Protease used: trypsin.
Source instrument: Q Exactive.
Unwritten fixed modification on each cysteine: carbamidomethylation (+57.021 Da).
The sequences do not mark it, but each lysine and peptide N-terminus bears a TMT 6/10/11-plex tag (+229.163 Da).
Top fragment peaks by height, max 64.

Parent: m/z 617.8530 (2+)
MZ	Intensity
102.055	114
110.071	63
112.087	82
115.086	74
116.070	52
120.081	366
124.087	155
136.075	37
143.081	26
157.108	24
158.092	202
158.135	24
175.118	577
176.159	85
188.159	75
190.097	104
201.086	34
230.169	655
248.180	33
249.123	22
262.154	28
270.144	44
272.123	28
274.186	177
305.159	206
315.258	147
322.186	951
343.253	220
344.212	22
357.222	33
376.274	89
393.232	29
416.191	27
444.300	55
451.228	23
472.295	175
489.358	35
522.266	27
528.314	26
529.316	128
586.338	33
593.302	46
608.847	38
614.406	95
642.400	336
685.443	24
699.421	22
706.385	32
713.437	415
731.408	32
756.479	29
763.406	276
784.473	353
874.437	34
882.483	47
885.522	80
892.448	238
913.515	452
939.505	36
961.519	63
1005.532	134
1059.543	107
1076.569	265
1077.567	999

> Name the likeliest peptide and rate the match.
LEGLAAEFR - 99%

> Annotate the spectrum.
immonium E 102.055
immonium R-NH3 112.087
internal AA-CO 115.086
immonium F 120.081
internal AA 143.081
y1-H2O 157.108
y1-NH3 158.092
y1 175.118
internal AE 201.086
tag ion 230.169
internal AAE 272.123
y2-NH3 305.159
a1 315.258
y2 322.186
b1 343.253
a2 444.300
y3 451.228
b2 472.295
y4 522.266
b3 529.316
y5 593.302
precursor-H2O^2 608.847
a4 614.406
b4 642.400
a5 685.443
y6 706.385
b5 713.437
a6 756.479
y7 763.406
b6 784.473
y8-H2O 874.437
a7 885.522
y8 892.448
b7 913.515